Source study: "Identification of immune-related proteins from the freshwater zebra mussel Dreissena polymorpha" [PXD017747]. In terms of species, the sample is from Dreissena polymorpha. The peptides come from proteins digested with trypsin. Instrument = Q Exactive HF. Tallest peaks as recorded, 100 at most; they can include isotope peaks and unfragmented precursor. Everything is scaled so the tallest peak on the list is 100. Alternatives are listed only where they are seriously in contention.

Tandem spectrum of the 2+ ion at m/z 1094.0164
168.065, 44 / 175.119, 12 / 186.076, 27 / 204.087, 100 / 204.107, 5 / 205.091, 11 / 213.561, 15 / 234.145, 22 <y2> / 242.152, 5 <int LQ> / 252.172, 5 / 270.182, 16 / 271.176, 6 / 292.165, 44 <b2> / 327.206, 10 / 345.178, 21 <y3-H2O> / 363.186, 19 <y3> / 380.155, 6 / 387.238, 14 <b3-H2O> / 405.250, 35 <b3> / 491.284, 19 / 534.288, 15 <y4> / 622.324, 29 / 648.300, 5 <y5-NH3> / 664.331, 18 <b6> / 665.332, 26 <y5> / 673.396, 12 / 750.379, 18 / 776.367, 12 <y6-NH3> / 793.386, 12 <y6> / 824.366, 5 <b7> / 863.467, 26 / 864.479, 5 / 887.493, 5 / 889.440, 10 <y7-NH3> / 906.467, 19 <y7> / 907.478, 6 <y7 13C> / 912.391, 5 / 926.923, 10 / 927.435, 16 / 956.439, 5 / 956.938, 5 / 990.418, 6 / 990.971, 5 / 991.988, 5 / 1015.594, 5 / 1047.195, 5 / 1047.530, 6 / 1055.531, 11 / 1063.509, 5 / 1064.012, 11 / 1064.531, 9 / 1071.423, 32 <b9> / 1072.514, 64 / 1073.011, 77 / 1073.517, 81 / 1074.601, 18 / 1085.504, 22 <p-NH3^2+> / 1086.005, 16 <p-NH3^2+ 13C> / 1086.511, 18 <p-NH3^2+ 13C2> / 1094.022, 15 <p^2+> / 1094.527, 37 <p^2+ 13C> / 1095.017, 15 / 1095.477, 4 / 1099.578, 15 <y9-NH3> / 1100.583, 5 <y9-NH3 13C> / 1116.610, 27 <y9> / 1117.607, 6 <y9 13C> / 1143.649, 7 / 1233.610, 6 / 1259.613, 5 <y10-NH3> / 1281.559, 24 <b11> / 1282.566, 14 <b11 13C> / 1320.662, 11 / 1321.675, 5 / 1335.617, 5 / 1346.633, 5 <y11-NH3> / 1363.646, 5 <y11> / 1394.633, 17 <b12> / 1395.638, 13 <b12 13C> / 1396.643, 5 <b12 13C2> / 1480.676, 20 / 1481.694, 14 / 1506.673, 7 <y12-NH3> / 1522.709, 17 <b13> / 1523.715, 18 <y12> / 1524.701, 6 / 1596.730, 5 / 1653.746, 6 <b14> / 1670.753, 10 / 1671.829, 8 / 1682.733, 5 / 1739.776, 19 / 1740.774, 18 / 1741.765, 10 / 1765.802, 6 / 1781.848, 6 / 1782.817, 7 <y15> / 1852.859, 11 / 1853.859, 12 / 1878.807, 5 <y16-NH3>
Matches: {"YKLGSDC(+57.02)SC(+57.02)PILQMK(+43.01)ESK": 0.90}
Modified residues: carbamidomethylation on C7, carbamidomethylation on C9 and carbamylation on K15 | Formula: C91H151N25O31S3 | Theoretical neutral mass: 2186.0170 Da | Precursor error: +0.6 ppm | Share of listed intensity explained: 41% | Backbone bonds with an ion: 11 of 17